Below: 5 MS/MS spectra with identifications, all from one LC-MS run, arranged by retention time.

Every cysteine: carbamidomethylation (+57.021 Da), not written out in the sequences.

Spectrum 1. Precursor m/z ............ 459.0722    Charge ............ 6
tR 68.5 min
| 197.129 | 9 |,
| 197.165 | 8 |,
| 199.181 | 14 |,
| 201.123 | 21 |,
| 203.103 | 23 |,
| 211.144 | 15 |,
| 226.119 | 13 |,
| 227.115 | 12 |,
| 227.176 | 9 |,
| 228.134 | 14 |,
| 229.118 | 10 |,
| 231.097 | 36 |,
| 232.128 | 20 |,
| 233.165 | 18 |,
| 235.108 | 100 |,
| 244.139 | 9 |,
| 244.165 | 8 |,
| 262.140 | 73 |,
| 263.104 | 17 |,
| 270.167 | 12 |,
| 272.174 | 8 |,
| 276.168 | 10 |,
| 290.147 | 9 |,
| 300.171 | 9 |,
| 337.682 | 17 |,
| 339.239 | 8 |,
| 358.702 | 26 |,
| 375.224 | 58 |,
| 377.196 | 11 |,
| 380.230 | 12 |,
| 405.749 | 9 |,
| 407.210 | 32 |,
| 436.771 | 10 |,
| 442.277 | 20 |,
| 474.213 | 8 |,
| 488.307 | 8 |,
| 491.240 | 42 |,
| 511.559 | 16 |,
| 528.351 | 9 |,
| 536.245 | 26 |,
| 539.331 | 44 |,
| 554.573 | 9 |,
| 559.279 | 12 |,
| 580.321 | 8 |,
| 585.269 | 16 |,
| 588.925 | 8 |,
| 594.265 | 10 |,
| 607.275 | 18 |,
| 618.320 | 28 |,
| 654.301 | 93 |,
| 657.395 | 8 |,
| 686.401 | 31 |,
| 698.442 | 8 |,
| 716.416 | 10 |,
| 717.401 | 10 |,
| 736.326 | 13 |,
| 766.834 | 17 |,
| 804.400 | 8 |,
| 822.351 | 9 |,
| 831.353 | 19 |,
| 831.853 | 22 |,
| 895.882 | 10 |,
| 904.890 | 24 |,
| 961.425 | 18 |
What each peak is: 227.12 -> b2-17; 244.14 -> b2; 262.14 -> y2; 339.24 -> int(LKP); 375.22 -> y3; 407.21 -> b3; 488.31 -> y4; 511.56 -> b13^3; 536.25 -> b4; 554.57 -> b14^3; 585.27 -> b10-18^2; 607.28 -> b5; 698.44 -> y6; 716.42 -> y12^2; 736.33 -> b6; 766.83 -> b13^2; 822.35 -> b14-18^2; 831.35 -> b14^2; 831.85 -> b14^2 isotope; 895.88 -> b15-18^2; 904.89 -> b15^2; 961.43 -> b16^2
Likeliest peptide: SRYEAEGEKHETDEFLKPIIIDK via the M+2 peak (confidence 99%)
Modified residues: none
Elemental formula: C122H191N31O41
Share of listed intensity explained: 35%
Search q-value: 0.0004
Neutral mass: 2748.390 Da (M+2 peak)

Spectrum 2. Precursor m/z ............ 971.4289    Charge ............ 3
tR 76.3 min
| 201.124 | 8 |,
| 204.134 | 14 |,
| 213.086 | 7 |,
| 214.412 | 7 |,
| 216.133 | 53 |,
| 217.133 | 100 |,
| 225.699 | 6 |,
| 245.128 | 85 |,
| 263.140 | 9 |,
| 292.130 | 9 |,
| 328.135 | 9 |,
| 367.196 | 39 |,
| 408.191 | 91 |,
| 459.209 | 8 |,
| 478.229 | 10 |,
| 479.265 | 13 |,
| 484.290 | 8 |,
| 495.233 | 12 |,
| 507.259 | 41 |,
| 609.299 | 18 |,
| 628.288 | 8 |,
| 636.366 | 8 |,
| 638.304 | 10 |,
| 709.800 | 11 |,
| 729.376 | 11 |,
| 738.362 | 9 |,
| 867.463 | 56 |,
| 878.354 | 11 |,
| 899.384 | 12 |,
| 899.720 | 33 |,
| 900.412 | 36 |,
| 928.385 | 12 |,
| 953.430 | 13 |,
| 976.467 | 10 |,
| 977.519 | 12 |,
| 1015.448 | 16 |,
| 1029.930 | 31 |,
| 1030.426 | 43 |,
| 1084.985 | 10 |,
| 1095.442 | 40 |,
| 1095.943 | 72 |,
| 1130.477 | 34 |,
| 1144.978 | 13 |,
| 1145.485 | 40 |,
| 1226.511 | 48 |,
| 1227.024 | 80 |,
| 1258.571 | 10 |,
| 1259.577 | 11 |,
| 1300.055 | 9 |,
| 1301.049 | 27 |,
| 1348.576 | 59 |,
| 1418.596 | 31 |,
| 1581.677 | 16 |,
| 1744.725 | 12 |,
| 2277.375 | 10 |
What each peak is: 204.13 -> y2; 216.13 -> b2; 367.20 -> y3; 408.19 -> int(PFY); 478.23 -> y4-17; 507.26 -> int(PFYV); 609.30 -> y5; 638.30 -> int(PFYVM); 709.80 -> y11^2; 899.38 -> y21^3; 899.72 -> y21^3 isotope; 900.41 -> y7; 928.39 -> y14-17^2; 1015.45 -> y8; 1029.93 -> y16^2; 1030.43 -> y16^2 isotope; 1095.44 -> y17^2; 1095.94 -> y17^2 isotope; 1130.48 -> y9; 1144.98 -> y18^2; 1145.49 -> y18^2 isotope; 1226.51 -> y19^2; 1258.57 -> y10; 1259.58 -> y10 isotope; 1300.06 -> y20^2; 1348.58 -> y21^2; 1418.60 -> y11; 1581.68 -> y12; 1744.73 -> y13
Likeliest peptide: SKPFYVMGEQYYCKDDYQNQYGK via the M+1 peak (confidence 99%)
Modified residues: only the fixed ones
Elemental formula: C131H183N31O41S2
Share of listed intensity explained: 61%
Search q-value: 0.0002
Organism: Nematostella vectensis
Neutral mass: 2911.265 Da (M+1 peak)

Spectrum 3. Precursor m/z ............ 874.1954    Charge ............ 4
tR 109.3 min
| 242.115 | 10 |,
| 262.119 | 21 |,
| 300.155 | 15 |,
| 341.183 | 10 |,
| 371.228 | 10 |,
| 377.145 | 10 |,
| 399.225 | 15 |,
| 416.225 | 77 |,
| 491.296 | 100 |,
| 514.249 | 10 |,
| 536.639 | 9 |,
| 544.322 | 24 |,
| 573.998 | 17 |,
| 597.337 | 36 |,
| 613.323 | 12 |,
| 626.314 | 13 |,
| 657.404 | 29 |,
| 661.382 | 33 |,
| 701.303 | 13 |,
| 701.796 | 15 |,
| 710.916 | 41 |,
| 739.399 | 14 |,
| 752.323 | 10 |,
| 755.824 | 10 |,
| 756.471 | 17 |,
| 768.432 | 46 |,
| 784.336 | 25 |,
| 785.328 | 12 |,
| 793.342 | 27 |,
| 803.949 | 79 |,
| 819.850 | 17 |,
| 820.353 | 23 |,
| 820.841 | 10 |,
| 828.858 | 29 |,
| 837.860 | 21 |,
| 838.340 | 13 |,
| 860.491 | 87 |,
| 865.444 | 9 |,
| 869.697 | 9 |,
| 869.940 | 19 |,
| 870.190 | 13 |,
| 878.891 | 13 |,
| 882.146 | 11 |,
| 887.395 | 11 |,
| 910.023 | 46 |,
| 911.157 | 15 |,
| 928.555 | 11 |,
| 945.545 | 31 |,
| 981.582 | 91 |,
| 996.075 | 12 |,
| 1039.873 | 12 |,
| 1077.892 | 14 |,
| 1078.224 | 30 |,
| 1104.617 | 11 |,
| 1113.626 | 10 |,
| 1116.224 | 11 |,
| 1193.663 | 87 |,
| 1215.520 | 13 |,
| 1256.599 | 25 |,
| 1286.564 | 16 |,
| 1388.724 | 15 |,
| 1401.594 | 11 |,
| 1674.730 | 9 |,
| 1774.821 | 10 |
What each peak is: 242.12 -> int(PGS); 262.12 -> b2; 300.16 -> int(DIA); 341.18 -> int(KPD); 377.15 -> b3; 399.23 -> int(VLAD); 416.23 -> y4; 491.30 -> y9^2; 544.32 -> y5; 574.00 -> y16^3; 597.34 -> y11^2; 657.40 -> y6; 661.38 -> y12^2; 701.30 -> b13^2; 710.92 -> y13^2; 756.47 -> y7; 768.43 -> y14^2; 793.34 -> b15-18^2; 803.95 -> y15^2; 828.86 -> b16-18^2; 837.86 -> b16^2; 860.49 -> y16^2; 869.70 -> precursor-17^4; 869.94 -> precursor-17^4 isotope; 870.19 -> precursor-17^4 2nd isotope; 878.89 -> b17-17^2; 887.40 -> b17^2; 910.02 -> y17^2; 945.55 -> y18^2; 981.58 -> y9; 996.08 -> y19^2; 1193.66 -> y11; 1215.52 -> b11; 1256.60 -> b24^2; 1286.56 -> b12; 1401.59 -> b13; 1674.73 -> b16
Likeliest peptide: FNDGDTISHDIADTTAVLADVKPDPQVLKPGSR via the M+1 peak (confidence 99%)
Modified residues: none
Elemental formula: C151H242N42O53
Share of listed intensity explained: 76%
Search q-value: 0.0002
Organism: Nematostella vectensis
Neutral mass: 3492.752 Da (M+1 peak)

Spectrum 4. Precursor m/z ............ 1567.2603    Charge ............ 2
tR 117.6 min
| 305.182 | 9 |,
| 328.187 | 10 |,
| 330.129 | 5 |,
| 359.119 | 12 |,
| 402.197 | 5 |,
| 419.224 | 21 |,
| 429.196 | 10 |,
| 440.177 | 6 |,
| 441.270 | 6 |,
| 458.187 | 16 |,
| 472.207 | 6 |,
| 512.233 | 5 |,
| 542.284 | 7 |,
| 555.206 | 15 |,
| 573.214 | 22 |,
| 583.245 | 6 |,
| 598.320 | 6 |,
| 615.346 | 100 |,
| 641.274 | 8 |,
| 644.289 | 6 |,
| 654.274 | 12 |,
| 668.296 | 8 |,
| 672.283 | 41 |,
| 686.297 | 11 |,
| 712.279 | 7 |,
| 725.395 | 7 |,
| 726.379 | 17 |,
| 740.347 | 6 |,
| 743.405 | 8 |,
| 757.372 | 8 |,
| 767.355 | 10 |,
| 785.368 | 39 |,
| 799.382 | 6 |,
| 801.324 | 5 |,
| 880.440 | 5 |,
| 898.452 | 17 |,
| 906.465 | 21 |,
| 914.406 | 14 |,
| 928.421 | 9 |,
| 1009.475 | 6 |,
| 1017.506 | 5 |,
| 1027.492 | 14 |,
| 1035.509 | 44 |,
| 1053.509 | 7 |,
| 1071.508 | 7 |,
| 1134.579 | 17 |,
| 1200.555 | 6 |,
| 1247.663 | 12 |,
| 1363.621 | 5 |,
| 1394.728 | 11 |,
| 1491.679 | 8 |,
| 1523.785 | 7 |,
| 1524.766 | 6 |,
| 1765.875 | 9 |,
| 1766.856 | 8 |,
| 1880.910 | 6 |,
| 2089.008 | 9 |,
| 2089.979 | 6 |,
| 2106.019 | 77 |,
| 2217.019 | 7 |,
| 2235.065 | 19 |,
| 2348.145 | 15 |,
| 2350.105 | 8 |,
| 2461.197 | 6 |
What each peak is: 305.18 -> y3; 328.19 -> int(DVI); 330.13 -> int(DVD); 359.12 -> b4; 402.20 -> y4-17; 419.22 -> y4; 429.20 -> int(DVDV); 440.18 -> b5-18; 441.27 -> int(DVII); 458.19 -> b5; 555.21 -> b6-18; 573.21 -> b6; 583.25 -> int(PQDNQ); 598.32 -> y6-17; 615.35 -> y6; 644.29 -> a7; 654.27 -> b7-18; 672.28 -> b7; 725.40 -> y7-18; 726.38 -> y7-17; 743.41 -> y7; 757.37 -> a8; 767.36 -> b8-18; 785.37 -> b8; 880.44 -> b9-18; 898.45 -> b9; 906.47 -> y8; 1009.48 -> b10-18; 1017.51 -> y9-18; 1027.49 -> b10; 1035.51 -> y9; 1053.51 -> y18^2; 1134.58 -> y10; 1247.66 -> y11; 1394.73 -> y12; 1523.79 -> y13; 1765.88 -> y15; 1880.91 -> y16; 2106.02 -> y18; 2235.07 -> y19; 2348.15 -> y20
Likeliest peptide: GGEDVDVIIEPQDNQEFLVEYQPVNTGK via the M+1 peak (confidence 99%)
Modified residues: none
Elemental formula: C137H210N34O50
Share of listed intensity explained: 80%
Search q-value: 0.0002
Organism: Nematostella vectensis
Neutral mass: 3132.506 Da (M+1 peak)

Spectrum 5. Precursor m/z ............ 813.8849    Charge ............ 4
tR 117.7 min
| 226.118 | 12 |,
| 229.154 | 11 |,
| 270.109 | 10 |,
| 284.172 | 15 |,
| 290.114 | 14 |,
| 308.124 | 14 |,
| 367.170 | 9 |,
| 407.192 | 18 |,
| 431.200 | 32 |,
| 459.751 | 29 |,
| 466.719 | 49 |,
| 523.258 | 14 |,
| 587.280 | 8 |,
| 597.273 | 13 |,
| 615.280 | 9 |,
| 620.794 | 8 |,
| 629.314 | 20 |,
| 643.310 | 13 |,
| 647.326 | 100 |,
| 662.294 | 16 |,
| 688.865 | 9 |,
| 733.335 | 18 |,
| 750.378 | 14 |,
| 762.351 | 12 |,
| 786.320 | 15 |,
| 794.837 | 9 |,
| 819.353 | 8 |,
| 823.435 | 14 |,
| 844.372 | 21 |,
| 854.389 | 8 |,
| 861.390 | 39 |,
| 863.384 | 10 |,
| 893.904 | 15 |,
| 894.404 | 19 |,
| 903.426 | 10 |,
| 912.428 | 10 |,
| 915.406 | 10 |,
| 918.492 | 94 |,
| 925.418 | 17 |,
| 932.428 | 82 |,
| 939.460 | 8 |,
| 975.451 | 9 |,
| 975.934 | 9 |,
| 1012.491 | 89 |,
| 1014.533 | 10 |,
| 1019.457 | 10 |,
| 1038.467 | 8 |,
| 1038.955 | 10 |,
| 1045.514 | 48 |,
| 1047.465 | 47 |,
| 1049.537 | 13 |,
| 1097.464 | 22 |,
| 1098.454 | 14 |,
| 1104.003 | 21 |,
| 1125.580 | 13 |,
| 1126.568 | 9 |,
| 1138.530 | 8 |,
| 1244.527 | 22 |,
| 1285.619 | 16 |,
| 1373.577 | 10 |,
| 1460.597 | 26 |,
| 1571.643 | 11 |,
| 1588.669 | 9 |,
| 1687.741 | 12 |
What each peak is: 284.17 -> y2; 290.11 -> int(GSY-18); 308.12 -> int(GSY); 407.19 -> int(GSYV); 629.31 -> y5-18; 647.33 -> y5; 662.29 -> b6; 733.34 -> b7; 762.35 -> y6; 786.32 -> y13-17^2; 794.84 -> y13^2; 844.37 -> y14^2; 861.39 -> b8; 893.90 -> y15^2; 894.40 -> y15^2 isotope; 915.41 -> b9-17; 925.42 -> y7; 932.43 -> b9; 1038.47 -> y18-18^2; 1038.96 -> y18-17^2; 1045.51 -> b10; 1047.47 -> y18^2; 1097.46 -> y9; 1104.00 -> y19^2; 1244.53 -> y10; 1285.62 -> b13-17; 1373.58 -> y11; 1460.60 -> y12; 1571.64 -> y13-17; 1588.67 -> y13; 1687.74 -> y14
Likeliest peptide: LPCSFGAQALLGSYVVQSEFGDYDPHEHK via the M+1 peak (confidence 98%)
Modified residues: only the fixed ones
Elemental formula: C146H211N37O46S
Share of listed intensity explained: 55%
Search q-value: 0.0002
Organism: Nematostella vectensis
Neutral mass: 3251.510 Da (M+1 peak)

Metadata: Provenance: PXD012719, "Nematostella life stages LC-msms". This one is from Nematostella vectensis. The proteins underwent trypsin digestion. Instrument used: Q Exactive. Fragmentation used: HCD.